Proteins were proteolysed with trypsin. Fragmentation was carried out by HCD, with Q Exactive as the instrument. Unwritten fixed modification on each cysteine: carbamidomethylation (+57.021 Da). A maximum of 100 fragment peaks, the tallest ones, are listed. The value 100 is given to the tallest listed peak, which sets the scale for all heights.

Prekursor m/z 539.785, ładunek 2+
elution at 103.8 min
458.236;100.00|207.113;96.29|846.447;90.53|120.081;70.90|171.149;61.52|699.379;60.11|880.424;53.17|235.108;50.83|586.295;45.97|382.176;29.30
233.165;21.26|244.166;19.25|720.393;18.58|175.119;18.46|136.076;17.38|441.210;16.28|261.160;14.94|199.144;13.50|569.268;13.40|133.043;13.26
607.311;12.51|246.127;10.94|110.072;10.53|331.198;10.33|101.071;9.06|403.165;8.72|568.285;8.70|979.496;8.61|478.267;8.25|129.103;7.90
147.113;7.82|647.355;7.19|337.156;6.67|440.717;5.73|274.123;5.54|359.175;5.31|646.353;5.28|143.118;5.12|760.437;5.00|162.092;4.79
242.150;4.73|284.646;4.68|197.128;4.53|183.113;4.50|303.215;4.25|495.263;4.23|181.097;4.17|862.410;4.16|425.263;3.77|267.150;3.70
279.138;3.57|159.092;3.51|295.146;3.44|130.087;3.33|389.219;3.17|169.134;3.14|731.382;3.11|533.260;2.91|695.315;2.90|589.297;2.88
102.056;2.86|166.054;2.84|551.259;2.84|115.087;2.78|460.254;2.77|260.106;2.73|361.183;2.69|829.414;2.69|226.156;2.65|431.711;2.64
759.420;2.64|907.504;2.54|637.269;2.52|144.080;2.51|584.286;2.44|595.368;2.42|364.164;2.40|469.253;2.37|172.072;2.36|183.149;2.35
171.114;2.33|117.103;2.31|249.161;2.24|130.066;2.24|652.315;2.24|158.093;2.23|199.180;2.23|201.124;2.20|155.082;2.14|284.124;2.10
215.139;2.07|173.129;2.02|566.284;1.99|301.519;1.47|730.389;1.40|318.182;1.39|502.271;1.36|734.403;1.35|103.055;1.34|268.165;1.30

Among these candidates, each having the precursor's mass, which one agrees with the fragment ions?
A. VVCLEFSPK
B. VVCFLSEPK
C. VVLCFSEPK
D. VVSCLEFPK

A = VVCLEFSPK. Matched b and y ion counts: 11 for A, 8 for B, 7 for C and 6 for D.

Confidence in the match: almost certain, 99%
Fragment annotation: imm E 102.056; imm F 120.081; y1-H2O 129.103; y1-NH3 130.087; imm C(cam) 133.043; y1 147.113; a2 171.149; b2 199.144; y2-H2O 226.156; y2 244.166; y3 331.198; b3 359.175; CLE internal 403.165; y7-H2O^2 431.711; y7^2 440.717; y4-H2O 460.254; y4 478.267; y5-H2O 589.297; y5 607.311; y6 720.393; y7-H2O 862.410; y7 880.424; y8 979.496